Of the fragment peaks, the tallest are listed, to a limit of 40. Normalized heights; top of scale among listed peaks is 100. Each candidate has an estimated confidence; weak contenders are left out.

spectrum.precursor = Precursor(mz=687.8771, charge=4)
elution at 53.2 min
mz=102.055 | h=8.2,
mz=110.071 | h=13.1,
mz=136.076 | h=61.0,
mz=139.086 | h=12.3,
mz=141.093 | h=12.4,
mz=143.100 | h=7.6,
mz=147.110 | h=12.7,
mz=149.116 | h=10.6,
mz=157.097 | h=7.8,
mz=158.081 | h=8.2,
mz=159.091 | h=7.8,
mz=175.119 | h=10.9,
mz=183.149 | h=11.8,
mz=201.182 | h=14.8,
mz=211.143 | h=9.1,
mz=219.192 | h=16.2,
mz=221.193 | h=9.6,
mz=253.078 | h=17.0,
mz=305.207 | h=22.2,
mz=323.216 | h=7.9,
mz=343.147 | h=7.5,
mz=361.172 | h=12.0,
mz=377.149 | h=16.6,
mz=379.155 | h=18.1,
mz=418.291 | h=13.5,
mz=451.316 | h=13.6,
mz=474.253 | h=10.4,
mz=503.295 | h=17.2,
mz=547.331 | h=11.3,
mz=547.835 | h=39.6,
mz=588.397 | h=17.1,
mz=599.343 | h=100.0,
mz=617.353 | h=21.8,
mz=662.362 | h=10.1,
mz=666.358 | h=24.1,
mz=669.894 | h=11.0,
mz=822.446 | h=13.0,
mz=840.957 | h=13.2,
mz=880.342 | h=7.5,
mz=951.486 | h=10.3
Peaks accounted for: 175.119: y1+, 503.295: y5+, 666.358: y6+, 822.446: y8+, 951.486: y9+, 547.331: b2+, 662.362: b3+, 547.835: b4++, 669.894: b6++, 840.957: b9-H2O++, 102.055: Imm-E, 136.076: Imm-Y
Peptide: [iTRAQ8plex]-ELDK[iTRAQ8plex]PFC[Carbamidomethyl]LSVEGVYSIAGR
Probability: 98%
Other contenders: none in contention
Chemical formula: C109[13C]14H198N30[15N]2O36S; Theoretical neutral mass: 2747.4778 Da; Cleavages seen: 9 of 18; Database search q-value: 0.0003; Precursor neutral mass: 2747.479 Da

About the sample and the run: Taxon: Penaeus vannamei. The sample: material: hepatopancreas; treatment: white spot syndrome virus infection; time: 12 h post infection. The enzyme used for digestion was trypsin. The instrument used was Q Exactive HF.